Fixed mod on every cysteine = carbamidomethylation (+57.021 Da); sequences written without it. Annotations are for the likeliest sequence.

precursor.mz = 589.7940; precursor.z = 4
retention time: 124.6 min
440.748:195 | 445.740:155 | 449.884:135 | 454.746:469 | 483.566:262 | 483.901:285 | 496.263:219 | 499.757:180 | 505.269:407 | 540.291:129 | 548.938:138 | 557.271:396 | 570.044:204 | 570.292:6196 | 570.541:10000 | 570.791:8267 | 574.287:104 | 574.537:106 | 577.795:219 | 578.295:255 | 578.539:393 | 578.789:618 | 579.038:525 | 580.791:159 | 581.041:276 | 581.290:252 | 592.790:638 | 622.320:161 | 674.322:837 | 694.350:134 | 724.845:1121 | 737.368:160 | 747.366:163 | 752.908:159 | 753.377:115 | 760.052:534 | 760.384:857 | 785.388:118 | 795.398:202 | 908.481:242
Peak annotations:
540.291 y(4)
499.757 y(8)²⁺
557.271 y(9)²⁺ +D
592.790 y(10)²⁺ +A
674.322 y(11)²⁺ +Y
449.884 y(11)³⁺
724.845 y(12)²⁺ +T
483.566 y(12)³⁺
694.350 b(6)
795.398 b(7) +T
908.481 b(8) +L
454.746 b(8)²⁺
505.269 b(9)²⁺ +T
622.320 b(11)²⁺ +YA
753.377 y(6)-NH3
445.740 b(8)-H2O²⁺
496.263 b(9)-H2O²⁺
577.795 b(10)-H2O²⁺
483.901 y(12)³⁺ iso1
578.295 b(10)-H2O²⁺ iso1
Suggested sequence: VPRPEDTLTYADLDMVHLS(fo)R
Confidence in the match: 0.35
Also possible: another sequence or form (0.65)
Measured neutral mass: 2355.147 Da

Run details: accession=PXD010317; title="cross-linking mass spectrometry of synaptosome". The sample comes from Mus musculus. Conditions of this sample: run type: fraction series; strain: C57BL/6; material: hippocampus; extract: synaptosome fraction; treatment: DSSO cross-linking; fraction: SCX fraction 17. The sample was digested using trypsin. Recorded with CID fragmentation (instrument: LTQ Orbitrap Elite).